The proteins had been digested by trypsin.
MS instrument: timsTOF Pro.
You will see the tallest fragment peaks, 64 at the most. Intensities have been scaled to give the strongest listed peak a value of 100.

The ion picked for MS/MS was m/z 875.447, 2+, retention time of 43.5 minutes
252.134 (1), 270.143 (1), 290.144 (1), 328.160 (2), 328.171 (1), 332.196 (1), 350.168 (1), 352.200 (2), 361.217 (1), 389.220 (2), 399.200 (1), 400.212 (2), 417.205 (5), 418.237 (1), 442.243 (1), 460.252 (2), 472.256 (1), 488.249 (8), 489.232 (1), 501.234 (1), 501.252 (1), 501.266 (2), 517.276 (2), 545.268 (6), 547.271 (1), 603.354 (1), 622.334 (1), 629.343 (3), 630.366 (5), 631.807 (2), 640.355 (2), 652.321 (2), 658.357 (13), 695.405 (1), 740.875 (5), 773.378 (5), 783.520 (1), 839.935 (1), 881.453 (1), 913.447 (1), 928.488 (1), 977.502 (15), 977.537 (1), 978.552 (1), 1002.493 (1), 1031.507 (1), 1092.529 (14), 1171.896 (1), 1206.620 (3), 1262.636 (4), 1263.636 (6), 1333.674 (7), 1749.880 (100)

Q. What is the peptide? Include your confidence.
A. APTFAGIDPYNTVIDR (near certain)

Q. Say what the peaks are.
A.
mz,ion
252.13,b3-H2O
270.14,b3
290.14,y2
389.22,a4
399.20,b4-H2O
417.21,b4
460.25,a5
488.25,b5
489.23,int(IDPY)
517.28,a6
545.27,b6
603.35,y5
640.36,b7-H2O
658.36,b7
740.88,y13^2+
773.38,b8
839.94,y15^2+
977.50,y8
1092.53,y9
1262.64,y11
1333.67,y12
1749.88,parent

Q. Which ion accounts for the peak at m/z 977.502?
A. The signal at m/z 977.502 corresponds to y8, namely the last 8 residues (PYNTVIDR), charge 1+.